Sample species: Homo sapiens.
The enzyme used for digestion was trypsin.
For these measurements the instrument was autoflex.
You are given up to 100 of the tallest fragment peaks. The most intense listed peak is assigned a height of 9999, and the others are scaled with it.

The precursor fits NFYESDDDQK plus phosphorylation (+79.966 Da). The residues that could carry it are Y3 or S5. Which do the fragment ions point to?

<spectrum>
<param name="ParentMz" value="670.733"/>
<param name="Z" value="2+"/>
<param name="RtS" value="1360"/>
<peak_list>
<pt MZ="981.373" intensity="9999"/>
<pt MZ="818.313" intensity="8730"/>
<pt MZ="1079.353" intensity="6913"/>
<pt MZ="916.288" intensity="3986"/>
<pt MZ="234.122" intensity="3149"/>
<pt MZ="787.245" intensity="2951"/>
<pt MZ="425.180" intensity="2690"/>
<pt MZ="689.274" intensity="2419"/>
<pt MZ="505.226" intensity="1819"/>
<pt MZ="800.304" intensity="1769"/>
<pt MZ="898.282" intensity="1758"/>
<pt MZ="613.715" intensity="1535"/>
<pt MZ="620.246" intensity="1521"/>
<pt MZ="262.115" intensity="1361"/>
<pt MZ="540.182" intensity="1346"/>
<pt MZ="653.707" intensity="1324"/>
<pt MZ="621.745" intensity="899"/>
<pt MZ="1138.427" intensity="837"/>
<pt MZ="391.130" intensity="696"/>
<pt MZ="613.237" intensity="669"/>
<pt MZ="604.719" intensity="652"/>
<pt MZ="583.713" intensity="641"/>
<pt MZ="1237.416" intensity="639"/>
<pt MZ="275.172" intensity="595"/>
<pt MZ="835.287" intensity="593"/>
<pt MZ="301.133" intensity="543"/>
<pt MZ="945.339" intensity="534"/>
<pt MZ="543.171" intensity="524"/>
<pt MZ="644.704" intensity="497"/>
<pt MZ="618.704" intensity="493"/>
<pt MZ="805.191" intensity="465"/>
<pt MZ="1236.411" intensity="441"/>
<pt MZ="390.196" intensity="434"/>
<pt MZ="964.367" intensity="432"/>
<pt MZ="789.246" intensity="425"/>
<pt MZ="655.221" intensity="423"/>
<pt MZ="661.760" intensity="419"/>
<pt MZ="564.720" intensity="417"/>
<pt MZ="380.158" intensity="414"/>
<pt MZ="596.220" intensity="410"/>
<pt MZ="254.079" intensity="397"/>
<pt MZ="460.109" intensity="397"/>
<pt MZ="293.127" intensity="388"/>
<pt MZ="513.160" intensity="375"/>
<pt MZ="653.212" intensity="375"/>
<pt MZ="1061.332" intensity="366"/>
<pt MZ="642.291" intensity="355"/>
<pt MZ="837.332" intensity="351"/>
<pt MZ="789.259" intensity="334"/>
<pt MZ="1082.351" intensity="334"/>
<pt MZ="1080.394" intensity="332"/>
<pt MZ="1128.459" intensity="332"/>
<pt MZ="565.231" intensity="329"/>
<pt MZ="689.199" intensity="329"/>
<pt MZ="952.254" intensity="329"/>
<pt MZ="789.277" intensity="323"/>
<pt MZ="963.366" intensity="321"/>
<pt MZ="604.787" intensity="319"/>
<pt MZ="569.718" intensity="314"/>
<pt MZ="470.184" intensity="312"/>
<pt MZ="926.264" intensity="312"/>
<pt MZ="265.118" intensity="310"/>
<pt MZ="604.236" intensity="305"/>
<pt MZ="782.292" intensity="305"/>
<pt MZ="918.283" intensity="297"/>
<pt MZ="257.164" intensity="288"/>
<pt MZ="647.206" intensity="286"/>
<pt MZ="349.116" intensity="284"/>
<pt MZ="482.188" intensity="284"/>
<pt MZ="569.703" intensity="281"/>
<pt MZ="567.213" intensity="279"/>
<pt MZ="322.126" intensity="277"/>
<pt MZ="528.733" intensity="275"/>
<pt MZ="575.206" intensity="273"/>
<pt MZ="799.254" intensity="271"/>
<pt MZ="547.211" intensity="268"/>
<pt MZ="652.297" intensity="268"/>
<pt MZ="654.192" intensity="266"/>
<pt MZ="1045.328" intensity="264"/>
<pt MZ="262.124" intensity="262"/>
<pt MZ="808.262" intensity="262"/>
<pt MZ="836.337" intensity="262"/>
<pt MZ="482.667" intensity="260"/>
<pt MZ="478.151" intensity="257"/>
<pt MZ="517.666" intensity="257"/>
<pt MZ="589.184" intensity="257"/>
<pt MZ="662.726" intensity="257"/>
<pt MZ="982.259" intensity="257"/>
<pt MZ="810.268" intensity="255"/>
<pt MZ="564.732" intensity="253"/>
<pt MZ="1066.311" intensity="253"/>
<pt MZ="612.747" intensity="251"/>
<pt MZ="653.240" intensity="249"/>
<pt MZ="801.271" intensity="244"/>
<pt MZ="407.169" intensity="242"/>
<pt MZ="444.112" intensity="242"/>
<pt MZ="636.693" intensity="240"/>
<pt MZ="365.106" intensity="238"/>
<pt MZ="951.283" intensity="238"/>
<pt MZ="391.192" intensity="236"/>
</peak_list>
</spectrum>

b3 at 425.180, y6 at 787.245 and y7 at 916.288 will fit S5 but will not fit Y3. The modification is on S5: NFYES[+79.9663]DDDQK.

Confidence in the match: 0.99
Ions assigned: y8-H3PO4 = 981.37; y7-H3PO4 = 818.31; y8 = 1079.35; y7 = 916.29; a2 = 234.12; y6 = 787.25; b3 = 425.18; y6-H3PO4 = 689.27; y4 = 505.23; y7-H2O = 898.28; y9++ = 613.72; y5 = 620.25; b2 = 262.12; y8++ = 540.18; p-H3PO4++ = 621.75; y9-H2O++ = 604.72; y2 = 275.17; y3 = 390.20; int(YES[+79.9663]) = 460.11; y8-H2O = 1061.33; y9-H3PO4 = 1128.46; y9-H3PO4++ isotope = 565.23; y9-H3PO4++ = 564.73; b8 = 1066.31; b3-H2O = 407.17; b7 = 951.28